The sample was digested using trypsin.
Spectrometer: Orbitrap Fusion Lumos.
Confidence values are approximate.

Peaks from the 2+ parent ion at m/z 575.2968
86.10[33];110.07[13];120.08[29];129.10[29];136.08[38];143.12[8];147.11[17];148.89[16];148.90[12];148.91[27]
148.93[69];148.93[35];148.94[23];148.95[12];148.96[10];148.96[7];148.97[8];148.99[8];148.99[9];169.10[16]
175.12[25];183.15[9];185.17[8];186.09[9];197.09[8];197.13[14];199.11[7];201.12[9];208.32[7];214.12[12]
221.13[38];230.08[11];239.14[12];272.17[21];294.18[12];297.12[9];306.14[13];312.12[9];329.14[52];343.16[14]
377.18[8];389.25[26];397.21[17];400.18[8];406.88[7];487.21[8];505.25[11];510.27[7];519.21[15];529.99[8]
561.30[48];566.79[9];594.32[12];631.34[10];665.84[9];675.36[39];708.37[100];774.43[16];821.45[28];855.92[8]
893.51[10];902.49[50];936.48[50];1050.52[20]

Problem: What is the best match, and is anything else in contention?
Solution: VNDLFGDTLR
ID confidence: very strong, 99%
Alternative assignments: nothing close

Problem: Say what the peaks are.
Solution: 708.37 y6, 329.14 b3, 936.48 y8, 561.30 y5, 86.10 L/I immonium, 120.08 F immonium, 821.45 y7, 389.25 y3, 175.12 y1, 1050.52 y9, 343.16 int NDL, 214.12 b2, 312.12 b3-NH3, 197.09 b2-NH3

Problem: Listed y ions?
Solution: y1, y3, y5, y6, y7, y8 and y9.

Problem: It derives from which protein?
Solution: Fructose-1,6-bisphosphatase class 3 (fbp, A0A2D3L4N5), residues 74 to 83.